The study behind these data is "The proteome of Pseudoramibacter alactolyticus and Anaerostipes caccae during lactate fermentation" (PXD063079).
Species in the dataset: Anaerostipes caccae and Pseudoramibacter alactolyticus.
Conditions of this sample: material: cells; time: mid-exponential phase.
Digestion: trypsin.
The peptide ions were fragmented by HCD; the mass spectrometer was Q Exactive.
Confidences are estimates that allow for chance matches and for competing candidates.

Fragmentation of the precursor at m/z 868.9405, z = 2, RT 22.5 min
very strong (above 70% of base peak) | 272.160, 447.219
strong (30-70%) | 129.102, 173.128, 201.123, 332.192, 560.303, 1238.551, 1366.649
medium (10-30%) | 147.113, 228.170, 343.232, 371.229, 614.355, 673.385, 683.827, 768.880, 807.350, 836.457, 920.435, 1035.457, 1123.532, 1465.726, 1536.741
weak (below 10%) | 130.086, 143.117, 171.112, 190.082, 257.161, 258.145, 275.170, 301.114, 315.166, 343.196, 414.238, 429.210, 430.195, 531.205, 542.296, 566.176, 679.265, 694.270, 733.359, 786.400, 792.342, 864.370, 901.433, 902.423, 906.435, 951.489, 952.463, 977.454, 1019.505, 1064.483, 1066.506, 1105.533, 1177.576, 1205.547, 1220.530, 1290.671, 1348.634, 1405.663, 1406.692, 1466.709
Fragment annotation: y1-H2O = 129.102 | y1-NH3 = 130.086 | int VA-CO = 143.117 | y1 = 147.113 | int VA = 171.112 | a2 = 173.128 | b2 = 201.123 | int VK = 228.170 | y2-H2O = 257.161 | y2-NH3 = 258.145 | b3 = 272.160 | y2 = 275.170 | int N(+0.98)GQ = 301.114 | y3-NH3 = 315.166 | y3 = 332.192 | int VKD = 343.196 | a4 = 343.232 | b4 = 371.229 | int AVKD = 414.238 | y4-H2O = 429.210 | y4-NH3 = 430.195 | y4 = 447.219 | y5 = 560.303 | b6 = 614.355 | y6 = 673.385 | y12(2+) = 683.827 | y13(2+) = 733.359 | y14(2+) = 768.880 | b8 = 786.400 | y7 = 836.457 | b9 = 901.433 | y8 = 951.489 | b10 = 1064.483 | y9 = 1066.506 | y10-H2O = 1105.533 | y10 = 1123.532 | b11 = 1177.576 | y11-H2O = 1220.530 | y11 = 1238.551 | b12 = 1290.671 | y12-H2O = 1348.634 | y12 = 1366.649 | b13 = 1405.663 | y13 = 1465.726 | y14 = 1536.741
Putative peptide: TVAVKDGDDYILN(+0.98)GQK [secure]
PTMs: deamidation on N13
Formula: C75H121N19O28
Calculated mass: 1735.8628 Da
Backbone bonds with an ion: 14 of 15
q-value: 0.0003
Precursor neutral mass: 1735.866 Da
Stretches of unproven order: T1-V2